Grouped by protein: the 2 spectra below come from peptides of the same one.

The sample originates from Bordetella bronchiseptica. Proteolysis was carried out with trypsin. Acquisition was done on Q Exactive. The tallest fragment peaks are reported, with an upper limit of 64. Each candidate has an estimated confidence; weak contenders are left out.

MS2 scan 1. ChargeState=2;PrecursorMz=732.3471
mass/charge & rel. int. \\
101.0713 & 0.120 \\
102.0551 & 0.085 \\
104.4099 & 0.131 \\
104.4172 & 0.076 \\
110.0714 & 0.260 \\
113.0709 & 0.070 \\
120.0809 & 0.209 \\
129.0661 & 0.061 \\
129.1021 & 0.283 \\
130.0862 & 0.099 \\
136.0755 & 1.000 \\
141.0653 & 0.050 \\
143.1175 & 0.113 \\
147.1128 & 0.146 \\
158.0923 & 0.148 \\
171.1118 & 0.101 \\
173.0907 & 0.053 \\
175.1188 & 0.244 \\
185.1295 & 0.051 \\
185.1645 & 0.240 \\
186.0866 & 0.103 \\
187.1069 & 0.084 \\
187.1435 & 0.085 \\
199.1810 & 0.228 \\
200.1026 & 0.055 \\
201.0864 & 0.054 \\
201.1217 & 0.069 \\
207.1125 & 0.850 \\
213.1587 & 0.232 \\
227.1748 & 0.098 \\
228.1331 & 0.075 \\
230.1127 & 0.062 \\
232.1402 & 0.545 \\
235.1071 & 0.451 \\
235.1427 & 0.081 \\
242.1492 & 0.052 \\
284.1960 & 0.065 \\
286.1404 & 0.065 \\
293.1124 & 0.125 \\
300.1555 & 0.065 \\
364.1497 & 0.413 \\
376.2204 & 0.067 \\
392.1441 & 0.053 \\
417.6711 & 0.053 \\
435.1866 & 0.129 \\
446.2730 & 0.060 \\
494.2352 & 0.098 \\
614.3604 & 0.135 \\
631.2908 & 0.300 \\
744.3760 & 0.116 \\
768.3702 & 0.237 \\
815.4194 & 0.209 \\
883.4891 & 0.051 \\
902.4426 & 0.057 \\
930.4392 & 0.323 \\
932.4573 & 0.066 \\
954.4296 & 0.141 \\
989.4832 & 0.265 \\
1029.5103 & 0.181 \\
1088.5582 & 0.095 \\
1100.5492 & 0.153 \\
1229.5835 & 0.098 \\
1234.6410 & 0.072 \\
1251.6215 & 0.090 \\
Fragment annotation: y1+ at 175.12; y2+ at 232.14; y4+ at 494.24; y5+ at 631.29; y6+ at 744.38; y7+ at 815.42; y8+ at 930.44; y9+ at 1029.51; y10+ at 1100.55; y11+ at 1229.58; b2+ at 235.11; b3+ at 364.15; b4+ at 435.19; y1-NH3+ at 158.09; a2+ at 207.11; internal AV-CO at 143.12; internal AV at 171.11; internal EA-CO at 173.09; internal AI at 185.13; internal EA at 201.09; internal AVD at 286.14; internal YE at 293.11; internal EAV at 300.16; immonium E at 102.06; immonium H at 110.07; immonium F at 120.08; immonium Y at 136.08
Putative peptide: AYEAVDAIHFDGR [99%]

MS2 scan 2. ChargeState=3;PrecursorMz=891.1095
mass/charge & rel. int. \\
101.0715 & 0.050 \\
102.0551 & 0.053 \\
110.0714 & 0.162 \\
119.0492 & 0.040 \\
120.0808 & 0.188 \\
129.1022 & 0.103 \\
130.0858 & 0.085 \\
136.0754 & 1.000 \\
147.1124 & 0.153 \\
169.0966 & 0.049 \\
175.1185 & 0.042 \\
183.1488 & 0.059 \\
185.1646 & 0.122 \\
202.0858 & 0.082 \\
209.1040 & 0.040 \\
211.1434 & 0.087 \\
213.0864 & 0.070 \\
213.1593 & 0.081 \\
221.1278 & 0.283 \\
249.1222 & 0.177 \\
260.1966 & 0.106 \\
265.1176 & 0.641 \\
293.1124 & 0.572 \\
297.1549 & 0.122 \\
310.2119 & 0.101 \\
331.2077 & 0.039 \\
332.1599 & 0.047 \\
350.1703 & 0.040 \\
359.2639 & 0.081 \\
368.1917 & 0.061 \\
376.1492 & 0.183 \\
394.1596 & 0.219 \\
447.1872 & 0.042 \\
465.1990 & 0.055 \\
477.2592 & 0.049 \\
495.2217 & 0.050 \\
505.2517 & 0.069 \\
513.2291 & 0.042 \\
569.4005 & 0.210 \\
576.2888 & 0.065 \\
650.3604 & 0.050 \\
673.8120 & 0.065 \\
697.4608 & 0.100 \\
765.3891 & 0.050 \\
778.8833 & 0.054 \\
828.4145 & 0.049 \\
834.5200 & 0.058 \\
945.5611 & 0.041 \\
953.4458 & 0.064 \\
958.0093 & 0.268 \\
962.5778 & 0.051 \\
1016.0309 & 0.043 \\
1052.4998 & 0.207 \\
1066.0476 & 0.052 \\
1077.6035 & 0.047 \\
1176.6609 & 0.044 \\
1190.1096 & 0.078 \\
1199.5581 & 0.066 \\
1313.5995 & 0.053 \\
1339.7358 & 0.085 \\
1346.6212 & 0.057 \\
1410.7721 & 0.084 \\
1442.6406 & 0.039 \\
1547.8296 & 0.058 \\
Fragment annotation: y1+ at 147.11; y2+ at 260.20; y3+ at 359.26; y5+ at 569.40; y7+ at 697.46; y8+ at 834.52; y9+ at 962.58; y10+ at 1077.60; y11+ at 1176.66; y12+ at 1339.74; y13+ at 1410.77; y14+ at 1547.83; y18++ at 958.01; y20++ at 1066.05; y22++ at 1190.11; b2+ at 293.11; b3+ at 394.16; y1-H2O+ at 129.10; y1-NH3+ at 130.09; b3-H2O+ at 376.15; a2+ at 265.12; internal PA at 169.10; internal PI-CO at 183.15; internal IV-CO at 185.16; internal AH at 209.10; internal PI at 211.14; internal DP at 213.09; internal IV at 213.16; internal TF-CO at 221.13; internal TF at 249.12; internal PAQ at 297.15; internal PIV at 310.21; internal TFT-H2O at 332.16; internal TFT at 350.17; internal PAQA at 368.19; internal TFTD at 465.20; internal PAQAH at 505.25; internal PAQAHA at 576.29; immonium Q at 101.07; immonium E at 102.06; immonium H at 110.07; immonium F at 120.08; immonium Y at 136.08
Putative peptide: YETFTDPAQAHAYVDQHGAPIVIK [99%]

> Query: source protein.
Phosphoribosylamine--glycine ligase (purD, A0ABR4RDM4).

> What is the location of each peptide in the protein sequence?
YETFTDPAQAHAYVDQHGAPIVIK (120-143), AYEAVDAIHFDGR (401-413).

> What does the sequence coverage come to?
That is 37 of 436 residues, so 8%.